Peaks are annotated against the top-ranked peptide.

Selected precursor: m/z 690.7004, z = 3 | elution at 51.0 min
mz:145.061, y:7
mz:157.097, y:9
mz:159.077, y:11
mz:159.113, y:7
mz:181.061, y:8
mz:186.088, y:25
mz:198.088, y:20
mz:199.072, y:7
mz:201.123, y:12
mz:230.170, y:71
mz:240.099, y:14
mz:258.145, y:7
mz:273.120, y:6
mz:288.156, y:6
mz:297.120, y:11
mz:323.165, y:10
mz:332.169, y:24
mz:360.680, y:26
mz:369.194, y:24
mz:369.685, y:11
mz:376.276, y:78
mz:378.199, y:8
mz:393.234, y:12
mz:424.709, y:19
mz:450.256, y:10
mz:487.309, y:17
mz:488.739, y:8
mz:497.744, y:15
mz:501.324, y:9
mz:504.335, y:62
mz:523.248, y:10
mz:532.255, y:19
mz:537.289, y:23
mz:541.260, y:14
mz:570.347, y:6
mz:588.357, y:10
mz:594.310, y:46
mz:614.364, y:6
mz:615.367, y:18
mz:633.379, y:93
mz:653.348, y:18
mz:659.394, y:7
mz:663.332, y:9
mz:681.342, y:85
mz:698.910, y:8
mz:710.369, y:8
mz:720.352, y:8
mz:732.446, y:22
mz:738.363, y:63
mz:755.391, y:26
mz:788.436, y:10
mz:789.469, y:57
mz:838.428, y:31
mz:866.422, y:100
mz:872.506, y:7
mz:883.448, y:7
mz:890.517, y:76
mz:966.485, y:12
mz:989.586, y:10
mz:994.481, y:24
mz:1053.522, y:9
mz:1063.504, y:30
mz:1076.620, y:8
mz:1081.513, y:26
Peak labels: 145.061 int(GS), 157.097 int(GV), 159.077 int(TG), 186.088 int(GQ), 201.123 int(VT), 230.170 cleaved tag, 258.145 int(VTG), 273.120 int(SGQ), 288.156 int(SVT), 376.276 y1, 393.234 b1, 450.256 b2, 487.309 y2-NH3, 504.335 y2, 537.289 b3, 594.310 b4, 615.367 y3-H2O, 633.379 y3, 653.348 a5, 663.332 b5-H2O, 681.342 b5, 710.369 a6, 720.352 b6-H2O, 732.446 y4, 738.363 b6, 789.469 y5, 838.428 a7, 866.422 b7, 872.506 y6-H2O, 890.517 y6, 966.485 a8, 989.586 y7, 994.481 b8, 1053.522 a9, 1063.504 b9-H2O, 1076.620 y8, 1081.513 b9
Proposed sequence: [+229.1629]-YGSGSGQQSVTGVEQK[+229.1629]
Confidence: near certain
Alternatives: nothing close
Molecular formula: C82[13C]8H146N22[15N]2O31; Monoisotopic mass: 2069.0795 Da; Precursor error: -0.1 ppm; Explained intensity: 76%

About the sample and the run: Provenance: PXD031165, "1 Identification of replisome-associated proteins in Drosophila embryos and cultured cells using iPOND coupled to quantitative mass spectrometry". In terms of species, the sample is from Drosophila melanogaster. Proteolytic enzyme: trypsin. These are HCD spectra.